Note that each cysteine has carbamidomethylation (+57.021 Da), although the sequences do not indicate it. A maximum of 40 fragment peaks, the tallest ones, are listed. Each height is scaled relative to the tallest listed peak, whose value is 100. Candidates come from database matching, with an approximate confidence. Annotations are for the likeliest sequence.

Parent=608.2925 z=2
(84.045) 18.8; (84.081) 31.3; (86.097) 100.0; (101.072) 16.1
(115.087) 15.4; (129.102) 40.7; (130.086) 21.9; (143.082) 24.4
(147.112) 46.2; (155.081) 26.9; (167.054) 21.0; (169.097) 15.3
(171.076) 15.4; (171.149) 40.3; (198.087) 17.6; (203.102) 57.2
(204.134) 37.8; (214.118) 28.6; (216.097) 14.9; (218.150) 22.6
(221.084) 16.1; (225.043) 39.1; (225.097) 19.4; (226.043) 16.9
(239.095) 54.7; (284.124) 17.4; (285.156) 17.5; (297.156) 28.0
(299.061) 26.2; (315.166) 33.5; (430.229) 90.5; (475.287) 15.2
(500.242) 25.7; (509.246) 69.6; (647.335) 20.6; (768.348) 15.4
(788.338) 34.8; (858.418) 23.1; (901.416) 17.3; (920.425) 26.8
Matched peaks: 84.045 = imm E-H2O; 84.081 = imm K-NH3; 86.097 = imm L/I; 101.072 = a1; 129.102 = y1-H2O; 130.086 = y1-NH3; 147.112 = y1; 198.087 = b2-H2O; 204.134 = y2; 216.097 = b2; 284.124 = internal PEG; 297.156 = b3-H2O; 315.166 = b3; 430.229 = y4; 768.348 = b7-H2O; 788.338 = y7; 901.416 = y8
Best candidate: QSVIDQDPEGK [0.90]
Formula: C50H82N14O21
Measured neutral mass: 1214.570 Da
Stretches of unproven order: Q1-S2, D5-D7, P8-E9

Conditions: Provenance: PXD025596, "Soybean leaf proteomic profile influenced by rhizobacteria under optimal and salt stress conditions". This one is from Glycine max. Recorded for this sample: material: leaf; setting: growth chamber, vermiculite; time: 28 days after planting. The digesting enzyme was trypsin. The instrument in this experiment was Q Exactive HF.